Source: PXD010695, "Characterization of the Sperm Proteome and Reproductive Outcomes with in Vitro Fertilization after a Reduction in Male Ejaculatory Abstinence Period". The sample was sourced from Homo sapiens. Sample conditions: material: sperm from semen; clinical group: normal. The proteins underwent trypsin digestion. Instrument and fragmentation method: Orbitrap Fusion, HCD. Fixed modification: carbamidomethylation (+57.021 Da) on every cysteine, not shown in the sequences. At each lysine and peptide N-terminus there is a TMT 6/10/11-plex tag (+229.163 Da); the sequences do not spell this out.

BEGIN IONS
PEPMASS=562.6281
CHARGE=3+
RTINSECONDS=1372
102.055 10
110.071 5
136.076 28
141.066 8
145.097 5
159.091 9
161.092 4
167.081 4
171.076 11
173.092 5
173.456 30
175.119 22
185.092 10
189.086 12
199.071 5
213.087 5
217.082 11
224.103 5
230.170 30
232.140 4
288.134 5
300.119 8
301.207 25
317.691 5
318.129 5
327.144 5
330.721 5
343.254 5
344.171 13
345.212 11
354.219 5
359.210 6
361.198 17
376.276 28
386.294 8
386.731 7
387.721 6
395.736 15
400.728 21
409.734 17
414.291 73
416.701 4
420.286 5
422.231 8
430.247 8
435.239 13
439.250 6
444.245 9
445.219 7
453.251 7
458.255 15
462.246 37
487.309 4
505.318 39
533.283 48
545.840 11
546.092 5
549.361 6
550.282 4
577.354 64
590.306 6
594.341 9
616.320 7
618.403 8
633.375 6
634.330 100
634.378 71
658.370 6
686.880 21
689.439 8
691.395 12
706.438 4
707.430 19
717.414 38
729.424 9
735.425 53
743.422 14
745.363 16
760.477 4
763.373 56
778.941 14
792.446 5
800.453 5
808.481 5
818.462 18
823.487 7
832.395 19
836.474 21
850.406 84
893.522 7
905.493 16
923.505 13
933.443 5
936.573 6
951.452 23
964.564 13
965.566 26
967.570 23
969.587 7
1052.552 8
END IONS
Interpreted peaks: 102.055 -> E immonium, 136.076 -> Y immonium, 145.097 -> int. TA-CO, 159.091 -> W immonium, 161.092 -> int. TS-CO, 171.076 -> int. TS-H2O, 173.092 -> int. TA, 175.119 -> y_1, 189.086 -> int. TS, 199.071 -> int. SE-H2O, 217.082 -> int. SE, 230.170 -> intact tag, 288.134 -> int. TW, 300.119 -> int. TSE-H2O, 301.207 -> b_1, 318.129 -> int. TSE, 344.171 -> y_2-NH3, 361.198 -> y_2, 386.294 -> a_2, 414.291 -> b_2, 416.701 -> y_7-H2O^2, 445.219 -> y_3-NH3, 462.246 -> y_3, 533.283 -> y_4, 549.361 -> a_3, 577.354 -> b_3, 616.320 -> y_5-H2O, 634.330 -> y_5, 634.378 -> b_4, 707.430 -> a_5, 717.414 -> b_5-H2O, 735.425 -> b_5, 745.363 -> y_6-H2O, 763.373 -> y_6, 808.481 -> a_6, 818.462 -> b_6-H2O, 832.395 -> y_7-H2O, 836.474 -> b_6, 850.406 -> y_7, 905.493 -> b_7-H2O, 923.505 -> b_7, 933.443 -> y_8-H2O, 951.452 -> y_8, 1052.552 -> b_8
Candidate: ALYGTTSETATWR
Posterior probability: 0.99
Other possibilities: nothing close
Elemental formula: C72[13C]4H117N18[15N]O24 | Calculated mass: 1684.8623 Da | Precursor mass error: +0.1 ppm | Matched intensity: 65% | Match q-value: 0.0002 | Taxon: Homo sapiens | Neutral mass: 1684.862 Da | Residues whose order the peaks leave open: none